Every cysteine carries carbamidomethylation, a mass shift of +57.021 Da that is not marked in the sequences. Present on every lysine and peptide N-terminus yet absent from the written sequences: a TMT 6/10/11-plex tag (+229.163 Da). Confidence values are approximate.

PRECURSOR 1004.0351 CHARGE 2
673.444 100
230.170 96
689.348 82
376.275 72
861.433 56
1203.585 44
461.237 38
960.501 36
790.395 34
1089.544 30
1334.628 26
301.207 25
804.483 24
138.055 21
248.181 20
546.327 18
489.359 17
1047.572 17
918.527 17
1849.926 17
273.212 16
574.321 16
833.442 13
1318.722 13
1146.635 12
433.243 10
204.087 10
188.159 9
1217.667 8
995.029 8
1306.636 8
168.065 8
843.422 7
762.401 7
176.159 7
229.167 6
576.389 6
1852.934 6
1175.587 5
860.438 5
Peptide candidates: {"ACLDTAVENMPSLK": "very high, 99%"}
PTMs: only the fixed ones
Formula: C80[13C]8H149N19[15N]2O27S2
Error: -1.3 ppm
Cleavages seen: 13 of 13
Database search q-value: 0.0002
Taxon: Homo sapiens
Precursor neutral mass: 2006.056 Da
Residues whose order the peaks leave open: none
Identified fragments: 230.17: tag ion, 273.21: a1, 301.21: b1, 376.28: y1, 433.24: a2, 461.24: b2, 489.36: y2, 546.33: a3, 574.32: b3, 576.39: y3, 673.44: y4, 689.35: b4, 762.40: a5, 790.40: b5, 804.48: y5, 833.44: a6, 843.42: b6-H2O, 861.43: b6, 918.53: y6, 960.50: b7, 995.03: p-H2O^2+, 1047.57: y7, 1089.54: b8, 1146.64: y8, 1175.59: a9, 1203.59: b9, 1217.67: y9, 1306.64: a10, 1318.72: y10, 1334.63: b10

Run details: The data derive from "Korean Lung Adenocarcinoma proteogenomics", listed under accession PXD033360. This sample is of Homo sapiens origin. Sample conditions: material: lung tissue; clinical group: never-smoker lung adenocarcinoma without EGFR or ALK alteration; extract: tryptic peptides, high-pH reversed-phase fraction, global proteome; fraction: 21. Protein digestion was performed with trypsin. Acquisition: HCD on Q Exactive.